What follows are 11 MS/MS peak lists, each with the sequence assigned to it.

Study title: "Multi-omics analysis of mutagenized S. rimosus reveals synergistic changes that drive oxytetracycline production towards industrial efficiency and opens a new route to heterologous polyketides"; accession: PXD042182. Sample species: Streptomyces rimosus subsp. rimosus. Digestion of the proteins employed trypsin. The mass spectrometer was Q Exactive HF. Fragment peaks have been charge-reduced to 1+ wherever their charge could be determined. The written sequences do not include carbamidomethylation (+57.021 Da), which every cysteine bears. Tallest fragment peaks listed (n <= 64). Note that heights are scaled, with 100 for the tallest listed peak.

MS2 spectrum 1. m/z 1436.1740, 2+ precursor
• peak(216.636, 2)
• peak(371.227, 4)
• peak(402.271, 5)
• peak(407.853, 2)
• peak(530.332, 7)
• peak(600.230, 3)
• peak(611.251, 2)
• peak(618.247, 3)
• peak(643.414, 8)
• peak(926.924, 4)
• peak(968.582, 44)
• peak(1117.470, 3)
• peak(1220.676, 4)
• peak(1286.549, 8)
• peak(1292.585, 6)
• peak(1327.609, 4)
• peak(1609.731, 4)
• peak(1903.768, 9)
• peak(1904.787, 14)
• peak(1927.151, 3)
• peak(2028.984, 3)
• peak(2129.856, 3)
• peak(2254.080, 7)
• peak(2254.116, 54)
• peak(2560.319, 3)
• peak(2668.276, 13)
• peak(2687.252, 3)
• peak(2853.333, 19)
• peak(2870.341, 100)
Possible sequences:
#1 SDANTEPQGPDTTEHAHDPEVLQLAAK | probable
Chemical formula: C120H187N35O47
Precursor error: +0.6 ppm
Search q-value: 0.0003
Fragment annotation:
402.27 y_4
530.33 y_5
600.23 b_6-H2O
618.25 b_6
643.41 y_6
968.58 y_9
1220.68 y_11
1327.61 b_25 2+
1903.77 b_18
1904.79 b_18 iso1
2028.98 y_19
2129.86 b_20
2254.12 y_21

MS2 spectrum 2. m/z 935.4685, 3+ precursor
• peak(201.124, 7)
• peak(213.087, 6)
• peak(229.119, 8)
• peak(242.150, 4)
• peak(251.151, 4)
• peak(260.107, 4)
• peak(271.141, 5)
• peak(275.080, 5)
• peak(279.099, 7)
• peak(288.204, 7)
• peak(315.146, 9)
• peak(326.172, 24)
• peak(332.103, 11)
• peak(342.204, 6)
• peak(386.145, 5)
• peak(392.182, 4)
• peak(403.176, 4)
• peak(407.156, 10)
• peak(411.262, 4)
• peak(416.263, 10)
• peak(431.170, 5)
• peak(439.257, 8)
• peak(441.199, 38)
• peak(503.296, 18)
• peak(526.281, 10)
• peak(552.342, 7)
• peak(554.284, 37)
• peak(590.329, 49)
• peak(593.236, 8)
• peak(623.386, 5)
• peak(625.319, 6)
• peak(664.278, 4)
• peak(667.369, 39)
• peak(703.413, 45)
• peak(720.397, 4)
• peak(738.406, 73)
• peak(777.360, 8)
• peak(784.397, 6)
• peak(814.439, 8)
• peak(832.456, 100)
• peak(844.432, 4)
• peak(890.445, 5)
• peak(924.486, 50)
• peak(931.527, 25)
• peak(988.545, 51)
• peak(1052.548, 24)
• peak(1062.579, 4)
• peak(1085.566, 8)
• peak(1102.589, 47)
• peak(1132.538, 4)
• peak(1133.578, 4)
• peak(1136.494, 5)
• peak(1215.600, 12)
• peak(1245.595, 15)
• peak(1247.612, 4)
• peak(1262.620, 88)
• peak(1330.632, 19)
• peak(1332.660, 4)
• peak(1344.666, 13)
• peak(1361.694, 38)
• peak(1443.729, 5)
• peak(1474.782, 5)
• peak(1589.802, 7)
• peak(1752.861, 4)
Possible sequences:
#1 DPLDILAWQYDIVCNGVELSSGAIR | confident
Chemical formula: C124H194N32O40S
Precursor error: -0.5 ppm
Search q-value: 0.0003
Fragment annotation:
201.12 int(LS)
213.09 b_2
229.12 int(LD)
242.15 int(GAI)
260.11 int(VC)
271.14 int(NGV)
275.08 int(CN)
279.10 int(YD)
288.20 y_2
315.15 int(WQ)
326.17 b_3
332.10 int(CNG)
342.20 int(LDI)
392.18 int(YDI)
407.16 int(QYD)
416.26 y_4
431.17 int(VCNG)
439.26 int(PLDI)
441.20 b_4
503.30 y_5
552.34 int(PLDIL)
554.28 b_5
590.33 y_6
593.24 int(WQYD)
667.37 b_6
703.41 y_7
720.40 b_7-H2O
738.41 b_7
814.44 y_8-H2O
832.46 y_8
924.49 b_8
931.53 y_9
988.55 y_10
1052.55 b_9
1085.57 y_11-NH3
1102.59 y_11
1215.60 b_10
1245.60 y_12-NH3
1262.62 y_12
1330.63 b_11
1344.67 y_13-NH3
1361.69 y_13
1443.73 b_12
1474.78 y_14
1589.80 y_15
1752.86 y_16

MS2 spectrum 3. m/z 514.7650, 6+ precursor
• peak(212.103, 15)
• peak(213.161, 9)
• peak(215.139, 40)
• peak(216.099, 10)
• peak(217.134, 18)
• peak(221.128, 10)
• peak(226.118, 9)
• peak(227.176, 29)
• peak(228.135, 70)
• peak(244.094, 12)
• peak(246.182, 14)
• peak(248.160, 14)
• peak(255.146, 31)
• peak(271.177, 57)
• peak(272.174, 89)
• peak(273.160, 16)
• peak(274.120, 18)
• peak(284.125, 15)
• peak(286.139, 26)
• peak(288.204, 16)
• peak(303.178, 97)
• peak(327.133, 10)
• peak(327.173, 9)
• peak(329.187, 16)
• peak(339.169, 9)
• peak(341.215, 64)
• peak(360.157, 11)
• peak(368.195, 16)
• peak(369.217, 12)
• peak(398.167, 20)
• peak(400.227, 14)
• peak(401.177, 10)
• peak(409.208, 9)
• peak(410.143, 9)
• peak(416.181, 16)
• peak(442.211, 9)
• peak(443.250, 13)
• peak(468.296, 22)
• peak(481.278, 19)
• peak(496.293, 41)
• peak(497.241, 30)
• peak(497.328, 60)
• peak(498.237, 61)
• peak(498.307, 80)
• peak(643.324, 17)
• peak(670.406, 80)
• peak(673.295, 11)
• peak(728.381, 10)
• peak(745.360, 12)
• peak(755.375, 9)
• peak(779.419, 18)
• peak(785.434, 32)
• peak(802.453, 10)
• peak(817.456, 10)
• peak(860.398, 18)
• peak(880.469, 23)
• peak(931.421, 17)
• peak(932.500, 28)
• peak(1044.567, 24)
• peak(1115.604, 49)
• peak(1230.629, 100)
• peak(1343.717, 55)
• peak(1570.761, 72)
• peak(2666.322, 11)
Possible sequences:
#1 IITVEDHHPEGGLGDAVLDAFTDGRPVPR | probable
Chemical formula: C135H211N39O44
Precursor error: -0.3 ppm
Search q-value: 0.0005
Fragment annotation:
227.18 b_2
228.14 int(GGL)
244.09 int(EGG)
255.15 y_2-NH3
272.17 y_2
284.13 int(PEG)
286.14 int(LGD)
341.22 y_6 2+
443.25 int(ITVE)
468.30 y_4
643.32 b_12 2+
779.42 y_7-NH3
880.47 y_8-NH3
1044.57 y_9
1115.60 y_10
1230.63 y_11
1343.72 y_12
1570.76 b_15

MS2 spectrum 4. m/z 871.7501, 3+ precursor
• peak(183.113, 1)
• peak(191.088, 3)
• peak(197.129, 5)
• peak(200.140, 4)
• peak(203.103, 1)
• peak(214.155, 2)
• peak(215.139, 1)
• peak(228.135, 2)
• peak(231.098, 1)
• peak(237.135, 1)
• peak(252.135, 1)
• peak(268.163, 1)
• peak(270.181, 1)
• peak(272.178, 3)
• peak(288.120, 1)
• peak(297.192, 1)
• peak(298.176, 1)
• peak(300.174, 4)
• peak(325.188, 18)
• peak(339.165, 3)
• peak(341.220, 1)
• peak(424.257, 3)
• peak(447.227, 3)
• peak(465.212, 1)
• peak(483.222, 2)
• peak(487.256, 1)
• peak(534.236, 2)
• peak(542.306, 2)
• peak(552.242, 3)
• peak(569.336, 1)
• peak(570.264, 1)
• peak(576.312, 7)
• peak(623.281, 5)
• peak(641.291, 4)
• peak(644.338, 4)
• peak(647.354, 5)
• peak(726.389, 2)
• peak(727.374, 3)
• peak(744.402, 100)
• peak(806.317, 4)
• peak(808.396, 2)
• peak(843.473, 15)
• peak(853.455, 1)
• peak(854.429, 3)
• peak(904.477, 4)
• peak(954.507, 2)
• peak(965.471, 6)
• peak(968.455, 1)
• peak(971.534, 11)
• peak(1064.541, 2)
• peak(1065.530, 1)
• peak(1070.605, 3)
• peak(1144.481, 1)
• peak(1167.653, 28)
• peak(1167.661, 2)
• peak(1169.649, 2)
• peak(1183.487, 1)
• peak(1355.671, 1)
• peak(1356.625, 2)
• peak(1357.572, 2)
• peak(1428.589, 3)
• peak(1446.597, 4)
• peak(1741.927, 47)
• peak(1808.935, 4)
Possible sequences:
#1 IWSSGDCPPGSGSSAPVQVPAGGSVTR | probable
Chemical formula: C110H173N33O39S
Precursor error: -0.2 ppm
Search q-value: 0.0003
Fragment annotation:
197.13 int(PV)
200.14 int(VQ-CO)
228.14 int(VQ)
252.14 int(PPG)
272.18 a_2
300.17 b_2
325.19 int(PVQ)
424.26 int(PVQV)
483.22 int(PPGSGS)
576.31 y_6
647.35 y_7
726.39 y_8-H2O
727.37 y_8-NH3
744.40 y_8
806.32 b_7
843.47 y_9
904.48 y_20 2+
954.51 y_10-NH3
971.53 y_10
1070.61 y_11
1144.48 b_11
1167.65 y_12
1183.49 b_12-H2O
1357.57 b_14-H2O
1428.59 b_15-H2O
1446.60 b_15

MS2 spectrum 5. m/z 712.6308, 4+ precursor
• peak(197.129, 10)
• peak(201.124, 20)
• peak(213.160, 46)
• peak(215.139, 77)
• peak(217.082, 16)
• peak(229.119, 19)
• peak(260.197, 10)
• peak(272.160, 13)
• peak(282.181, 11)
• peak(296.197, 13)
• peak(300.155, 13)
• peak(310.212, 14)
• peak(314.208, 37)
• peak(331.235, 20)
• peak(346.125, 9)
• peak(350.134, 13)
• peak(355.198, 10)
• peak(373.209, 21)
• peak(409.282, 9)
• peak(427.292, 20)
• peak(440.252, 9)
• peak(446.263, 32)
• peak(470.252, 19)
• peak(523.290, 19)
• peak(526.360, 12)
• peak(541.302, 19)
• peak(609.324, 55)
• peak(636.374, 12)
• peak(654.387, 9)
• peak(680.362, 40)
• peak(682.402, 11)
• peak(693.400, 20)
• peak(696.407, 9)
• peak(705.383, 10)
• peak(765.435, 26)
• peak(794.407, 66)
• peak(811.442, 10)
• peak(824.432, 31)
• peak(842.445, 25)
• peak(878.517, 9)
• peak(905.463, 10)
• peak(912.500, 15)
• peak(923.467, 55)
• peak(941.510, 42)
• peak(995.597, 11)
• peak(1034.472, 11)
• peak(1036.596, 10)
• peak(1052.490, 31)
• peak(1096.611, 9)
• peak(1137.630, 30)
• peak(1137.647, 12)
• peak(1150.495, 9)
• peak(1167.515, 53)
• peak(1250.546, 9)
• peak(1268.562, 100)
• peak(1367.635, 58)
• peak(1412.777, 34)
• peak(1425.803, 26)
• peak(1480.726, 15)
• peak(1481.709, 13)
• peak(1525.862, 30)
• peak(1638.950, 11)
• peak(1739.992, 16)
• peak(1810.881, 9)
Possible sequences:
#1 TIGTPAIGMVLTLVIVTDEENAYDALK | confident
Chemical formula: C127H211N29O42S
Precursor error: -1.6 ppm
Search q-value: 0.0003
Fragment annotation:
197.13 b_2-H2O
201.12 int(VT)
213.16 int(VL)
215.14 b_2
217.08 int(TD)
260.20 y_2
272.16 b_3
282.18 int(PAI)
300.16 int(DAL)
314.21 y_3-NH3
331.24 y_3
346.13 int(TDE)
350.13 int(AYD)
355.20 b_4-H2O
373.21 b_4
427.29 int(VLTL)
446.26 y_4
523.29 b_6-H2O
541.30 b_6
609.32 y_5
636.37 b_7-H2O
654.39 b_7
680.36 y_6
693.40 b_8-H2O
794.41 y_7
824.43 b_9-H2O
842.45 b_9
941.51 b_10
1034.47 y_9-H2O
1036.60 b_11-H2O
1052.49 y_9
1137.63 b_12-H2O
1150.50 y_10-NH3
1167.52 y_10
1250.55 y_11-H2O
1268.56 y_11
1367.64 y_12
1480.73 y_13

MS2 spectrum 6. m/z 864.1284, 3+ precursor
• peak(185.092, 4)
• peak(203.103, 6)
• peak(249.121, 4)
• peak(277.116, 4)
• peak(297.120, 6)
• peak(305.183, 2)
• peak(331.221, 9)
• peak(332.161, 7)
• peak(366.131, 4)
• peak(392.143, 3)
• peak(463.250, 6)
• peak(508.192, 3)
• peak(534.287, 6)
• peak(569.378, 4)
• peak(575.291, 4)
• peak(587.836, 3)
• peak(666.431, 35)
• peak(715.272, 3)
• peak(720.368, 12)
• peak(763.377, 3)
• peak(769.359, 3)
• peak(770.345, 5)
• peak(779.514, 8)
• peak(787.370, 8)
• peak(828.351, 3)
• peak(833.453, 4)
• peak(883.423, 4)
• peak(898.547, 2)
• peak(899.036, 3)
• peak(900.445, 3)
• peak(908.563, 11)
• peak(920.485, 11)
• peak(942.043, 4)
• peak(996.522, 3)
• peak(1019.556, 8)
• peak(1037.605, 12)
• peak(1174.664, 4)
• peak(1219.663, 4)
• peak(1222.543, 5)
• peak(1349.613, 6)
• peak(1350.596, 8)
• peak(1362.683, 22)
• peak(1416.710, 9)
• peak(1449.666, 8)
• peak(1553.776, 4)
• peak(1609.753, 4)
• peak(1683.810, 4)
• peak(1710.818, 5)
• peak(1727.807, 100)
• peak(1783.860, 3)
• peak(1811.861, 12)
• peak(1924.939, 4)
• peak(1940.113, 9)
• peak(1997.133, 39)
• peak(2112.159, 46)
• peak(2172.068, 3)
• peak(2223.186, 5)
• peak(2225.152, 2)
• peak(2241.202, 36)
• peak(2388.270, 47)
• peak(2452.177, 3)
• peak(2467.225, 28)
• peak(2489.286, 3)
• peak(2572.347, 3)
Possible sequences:
#1 TTFEDGGSGLRPVVHEELPPLLAR | confident
Chemical formula: C115H184N32O36
Precursor error: +3.2 ppm
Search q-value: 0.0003
Fragment annotation:
185.09 b_2-H2O
203.10 b_2
249.12 int(TF)
277.12 int(FE)
332.16 b_3-H2O
392.14 int(FED)
569.38 y_5
587.84 y_10 2+
666.43 y_6
779.51 y_7
908.56 y_8
942.04 y_17 2+
1037.61 y_9
1174.66 y_10
1416.71 b_14
1553.78 b_15
1783.86 a_17
1811.86 b_17
1924.94 b_18
1940.11 y_18
1997.13 y_19
2112.16 y_20
2223.19 y_21-H2O
2241.20 y_21
2388.27 y_22

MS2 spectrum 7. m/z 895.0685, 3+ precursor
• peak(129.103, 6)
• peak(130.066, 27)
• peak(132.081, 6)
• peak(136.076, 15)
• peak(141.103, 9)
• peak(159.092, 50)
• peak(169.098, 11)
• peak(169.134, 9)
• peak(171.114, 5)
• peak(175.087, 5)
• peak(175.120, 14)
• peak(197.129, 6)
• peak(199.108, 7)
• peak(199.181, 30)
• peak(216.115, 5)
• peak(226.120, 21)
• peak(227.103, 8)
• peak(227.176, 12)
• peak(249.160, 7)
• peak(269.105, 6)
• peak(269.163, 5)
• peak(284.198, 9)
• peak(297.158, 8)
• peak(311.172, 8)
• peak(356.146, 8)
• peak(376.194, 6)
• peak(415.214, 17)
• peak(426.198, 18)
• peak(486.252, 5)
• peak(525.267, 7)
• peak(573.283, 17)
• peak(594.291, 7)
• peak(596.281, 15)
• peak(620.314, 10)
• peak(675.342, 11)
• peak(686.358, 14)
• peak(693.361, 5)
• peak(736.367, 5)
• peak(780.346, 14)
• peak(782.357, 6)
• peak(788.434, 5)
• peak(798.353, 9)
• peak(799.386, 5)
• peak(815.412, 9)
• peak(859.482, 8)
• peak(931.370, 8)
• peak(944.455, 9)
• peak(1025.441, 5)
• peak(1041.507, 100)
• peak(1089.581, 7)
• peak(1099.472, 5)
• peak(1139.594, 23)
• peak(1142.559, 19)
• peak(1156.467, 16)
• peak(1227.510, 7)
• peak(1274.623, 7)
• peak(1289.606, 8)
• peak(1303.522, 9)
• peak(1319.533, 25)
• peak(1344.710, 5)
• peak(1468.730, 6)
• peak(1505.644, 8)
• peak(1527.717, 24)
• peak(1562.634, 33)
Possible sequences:
#1 GAPAPVNDVCMDQWTPEEISAHMK | probable
Chemical formula: C114H175N31O38S3
Precursor error: -1.5 ppm
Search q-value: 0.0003
Fragment annotation:
129.10 y_1-H2O
159.09 immonium W
226.12 b_3
269.16 a_4
297.16 b_4
311.17 int(PVN)
356.15 int(PEE)
415.21 y_3
426.20 int(PVND)
486.25 y_4
525.27 int(PVNDV)
573.28 y_5
594.29 int(PAPVND)
815.41 y_7
944.46 y_8
1041.51 y_9
1142.56 y_10
1227.51 b_12

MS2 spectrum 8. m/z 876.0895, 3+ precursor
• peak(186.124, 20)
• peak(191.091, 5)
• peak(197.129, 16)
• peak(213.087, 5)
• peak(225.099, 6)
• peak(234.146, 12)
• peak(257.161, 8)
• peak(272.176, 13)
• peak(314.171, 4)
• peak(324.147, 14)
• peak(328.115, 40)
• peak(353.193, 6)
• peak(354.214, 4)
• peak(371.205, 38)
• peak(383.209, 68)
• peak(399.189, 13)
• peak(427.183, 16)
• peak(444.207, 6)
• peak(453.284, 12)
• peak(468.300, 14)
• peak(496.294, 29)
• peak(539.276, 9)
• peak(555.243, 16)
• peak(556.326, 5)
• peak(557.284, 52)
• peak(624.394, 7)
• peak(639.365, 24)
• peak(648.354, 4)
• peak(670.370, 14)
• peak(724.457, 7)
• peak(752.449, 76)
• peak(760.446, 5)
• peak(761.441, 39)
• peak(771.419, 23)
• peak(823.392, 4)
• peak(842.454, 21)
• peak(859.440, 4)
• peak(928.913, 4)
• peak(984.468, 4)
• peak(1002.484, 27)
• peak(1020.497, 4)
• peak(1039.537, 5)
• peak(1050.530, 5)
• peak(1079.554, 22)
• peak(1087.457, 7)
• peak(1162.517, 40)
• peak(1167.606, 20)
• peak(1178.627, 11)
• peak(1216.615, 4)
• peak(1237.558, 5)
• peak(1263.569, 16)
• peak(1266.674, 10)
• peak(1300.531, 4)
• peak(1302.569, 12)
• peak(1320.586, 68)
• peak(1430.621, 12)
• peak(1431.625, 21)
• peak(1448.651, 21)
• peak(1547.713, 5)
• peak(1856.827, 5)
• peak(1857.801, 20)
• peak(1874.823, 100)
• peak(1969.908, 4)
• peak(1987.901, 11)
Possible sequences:
#1 AGKPVWIPDDVQGTCCATIWHSK | confident
Chemical formula: C116H176N32O34S2
Precursor error: -0.1 ppm
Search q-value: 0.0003
Fragment annotation:
186.12 int(GK)
197.13 int(PV)
213.09 int(PD)
225.10 int(HS)
234.15 y_2
257.16 b_3
324.15 int(WH)
328.12 int(PDD)
353.19 y_3-H2O
354.21 b_4
371.21 y_3
383.21 int(PVW)
427.18 int(PDDV)
453.28 b_5
496.29 int(PVWI)
539.28 y_4-H2O
555.24 int(PDDVQ)
557.28 y_4
639.37 b_6
670.37 y_5
724.46 a_7
752.45 b_7
771.42 y_6
842.45 y_7
928.91 y_16-H2O 2+
984.47 y_8-H2O
1002.48 y_8
1079.55 b_10
1162.52 y_9
1178.63 b_11
1263.57 y_10
1302.57 y_11-H2O
1320.59 y_11
1431.63 y_12-NH3
1448.65 y_12
1547.71 y_13
1856.83 y_16-H2O
1857.80 y_16-NH3
1874.82 y_16
1969.91 y_17-H2O
1987.90 y_17

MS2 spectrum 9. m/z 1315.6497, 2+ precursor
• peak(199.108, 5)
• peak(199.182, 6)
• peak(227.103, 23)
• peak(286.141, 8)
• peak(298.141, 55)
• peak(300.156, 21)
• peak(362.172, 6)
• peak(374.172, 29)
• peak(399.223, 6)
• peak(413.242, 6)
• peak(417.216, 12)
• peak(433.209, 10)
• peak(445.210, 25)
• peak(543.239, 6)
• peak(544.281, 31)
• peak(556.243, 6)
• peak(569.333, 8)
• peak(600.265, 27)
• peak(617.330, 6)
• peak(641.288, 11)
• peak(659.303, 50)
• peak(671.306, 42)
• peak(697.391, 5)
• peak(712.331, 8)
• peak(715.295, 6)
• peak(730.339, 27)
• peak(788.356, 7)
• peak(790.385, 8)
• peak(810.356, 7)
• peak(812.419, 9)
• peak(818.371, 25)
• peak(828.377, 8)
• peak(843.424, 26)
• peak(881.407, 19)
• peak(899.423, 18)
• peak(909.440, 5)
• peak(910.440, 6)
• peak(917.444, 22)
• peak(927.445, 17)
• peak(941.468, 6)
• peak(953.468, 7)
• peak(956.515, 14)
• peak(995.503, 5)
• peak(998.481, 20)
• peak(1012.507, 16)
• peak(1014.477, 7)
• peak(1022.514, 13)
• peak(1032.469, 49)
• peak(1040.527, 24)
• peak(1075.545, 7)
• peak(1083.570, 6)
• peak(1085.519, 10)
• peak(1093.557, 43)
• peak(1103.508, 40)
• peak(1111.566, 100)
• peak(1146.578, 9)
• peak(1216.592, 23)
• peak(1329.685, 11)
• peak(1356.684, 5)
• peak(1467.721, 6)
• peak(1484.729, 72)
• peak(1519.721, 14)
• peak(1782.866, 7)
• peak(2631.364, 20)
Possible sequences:
#1 LVGLGEGADDLAPFEPEAFVDALIGD | probable
Chemical formula: C119H180N26O41
Precursor error: +1.9 ppm
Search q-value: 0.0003
Fragment annotation:
286.14 y_3-H2O
298.14 int(PEA)
300.16 int(LGE)
362.17 int(FVD)
374.17 int(PFE)
399.22 y_4-H2O
413.24 int(DALI)
433.21 int(AFVD)
445.21 int(APFE)
544.28 int(PEAFV)
569.33 b_6
600.27 int(PFEPE)
659.30 int(PEAFVD)
671.31 int(PFEPEA)
697.39 b_8
812.42 b_9
909.44 b_10-H2O
910.44 b_10-H2O iso1
927.45 b_10
1022.51 b_11-H2O
1040.53 b_11
1083.57 a_12
1093.56 b_12-H2O
1111.57 b_12
1146.58 y_11
1484.73 b_15
1519.72 y_14

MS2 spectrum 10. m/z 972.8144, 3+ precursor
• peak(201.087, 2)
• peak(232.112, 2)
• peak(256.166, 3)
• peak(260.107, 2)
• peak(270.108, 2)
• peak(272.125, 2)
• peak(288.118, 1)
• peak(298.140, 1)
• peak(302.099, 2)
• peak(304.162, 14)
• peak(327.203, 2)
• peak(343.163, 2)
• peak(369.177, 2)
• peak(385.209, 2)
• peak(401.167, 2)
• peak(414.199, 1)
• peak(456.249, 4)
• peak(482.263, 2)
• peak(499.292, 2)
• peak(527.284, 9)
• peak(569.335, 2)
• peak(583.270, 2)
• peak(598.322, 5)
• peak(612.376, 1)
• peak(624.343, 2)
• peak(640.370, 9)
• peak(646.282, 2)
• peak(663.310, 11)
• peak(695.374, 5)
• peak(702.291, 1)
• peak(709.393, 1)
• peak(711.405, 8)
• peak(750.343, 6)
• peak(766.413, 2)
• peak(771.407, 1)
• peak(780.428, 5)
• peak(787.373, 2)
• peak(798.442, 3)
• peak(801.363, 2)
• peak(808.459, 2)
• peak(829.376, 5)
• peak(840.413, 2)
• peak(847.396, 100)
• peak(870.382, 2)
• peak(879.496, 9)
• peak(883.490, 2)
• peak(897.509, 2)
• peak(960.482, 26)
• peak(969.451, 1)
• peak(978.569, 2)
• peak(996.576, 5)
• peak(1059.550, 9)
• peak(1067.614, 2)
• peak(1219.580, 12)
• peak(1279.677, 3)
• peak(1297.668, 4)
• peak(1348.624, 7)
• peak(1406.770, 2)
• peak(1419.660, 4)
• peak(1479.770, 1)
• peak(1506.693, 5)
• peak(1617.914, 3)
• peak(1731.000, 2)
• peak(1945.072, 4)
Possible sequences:
#1 LAAAEALASVVADDLSAECVIPSPFDER | confident
Chemical formula: C126H202N32O45S
Precursor error: -0.3 ppm
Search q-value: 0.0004
Fragment annotation:
201.09 int(AE)
232.11 int(CV-CO)
256.17 b_3
260.11 int(CV)
270.11 int(SAE-H2O)
272.13 int(AAE)
288.12 int(SAE)
302.10 int(ADD)
304.16 y_2
327.20 b_4
343.16 int(AAAE)
385.21 int(AEAL)
401.17 int(VADD)
456.25 b_5
499.29 a_6
527.28 b_6
612.38 a_7
640.37 b_7
646.28 y_5-NH3
663.31 y_5
711.41 b_8
750.34 y_6
780.43 b_9-H2O
798.44 b_9
847.40 y_7
879.50 b_10-H2O
897.51 b_10
960.48 y_8
978.57 b_11-H2O
996.58 b_11
1059.55 y_9
1067.61 b_12
1219.58 y_10
1297.67 b_14
1348.62 y_11
1419.66 y_12
1479.77 b_16-H2O
1506.69 y_13

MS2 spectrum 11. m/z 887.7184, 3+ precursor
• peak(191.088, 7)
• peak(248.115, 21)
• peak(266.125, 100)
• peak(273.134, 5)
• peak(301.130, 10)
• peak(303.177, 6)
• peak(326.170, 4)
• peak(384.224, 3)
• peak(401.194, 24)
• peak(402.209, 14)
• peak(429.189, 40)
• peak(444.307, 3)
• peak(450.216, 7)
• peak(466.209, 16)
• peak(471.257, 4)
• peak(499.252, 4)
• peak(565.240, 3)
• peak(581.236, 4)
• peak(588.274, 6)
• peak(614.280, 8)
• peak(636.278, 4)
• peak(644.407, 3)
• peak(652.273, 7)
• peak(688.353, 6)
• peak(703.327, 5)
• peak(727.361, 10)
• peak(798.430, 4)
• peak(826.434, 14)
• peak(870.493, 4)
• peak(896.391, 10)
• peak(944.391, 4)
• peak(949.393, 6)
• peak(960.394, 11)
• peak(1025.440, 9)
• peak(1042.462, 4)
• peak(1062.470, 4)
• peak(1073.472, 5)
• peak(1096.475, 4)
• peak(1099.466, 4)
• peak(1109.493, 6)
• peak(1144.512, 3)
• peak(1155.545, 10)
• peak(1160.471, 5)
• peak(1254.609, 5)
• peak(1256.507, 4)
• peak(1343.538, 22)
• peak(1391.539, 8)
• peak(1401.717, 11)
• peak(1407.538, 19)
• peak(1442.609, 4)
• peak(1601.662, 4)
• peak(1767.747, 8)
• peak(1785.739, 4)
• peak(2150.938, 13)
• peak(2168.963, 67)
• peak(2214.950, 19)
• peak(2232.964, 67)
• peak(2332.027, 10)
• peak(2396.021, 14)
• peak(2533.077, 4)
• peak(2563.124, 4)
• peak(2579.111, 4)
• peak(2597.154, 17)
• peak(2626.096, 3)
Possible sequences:
#1 GAHYPASKDDLVSCAEGNHADSGM(+15.99)R | probable
Chemical formula: C107H165N35O41S2
Precursor error: -0.4 ppm
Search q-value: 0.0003
Fragment annotation:
248.12 b_3-H2O
266.13 b_3
273.13 int(HY-CO)
301.13 int(HY)
384.22 int(PASK)
401.19 a_4
402.21 y_4-CH4SO
429.19 b_4
466.21 y_4
499.25 int(PASKD)
581.24 y_5
588.27 y_6-CH4SO
614.28 int(PASKDD)
652.27 y_6
960.39 y_9
1025.44 b_10-NH3
1042.46 b_10
1096.48 y_11-CH4SO
1155.55 b_11
1160.47 y_11
1254.61 b_12
1256.51 y_12-CH4SO
1343.54 y_13-CH4SO
1407.54 y_13
1442.61 y_14-CH4SO
1785.74 y_17-CH4SO
2168.96 y_21-CH4SO
2214.95 y_21-H2O
2232.96 y_21
2332.03 y_22-CH4SO
2396.02 y_22
2533.08 y_23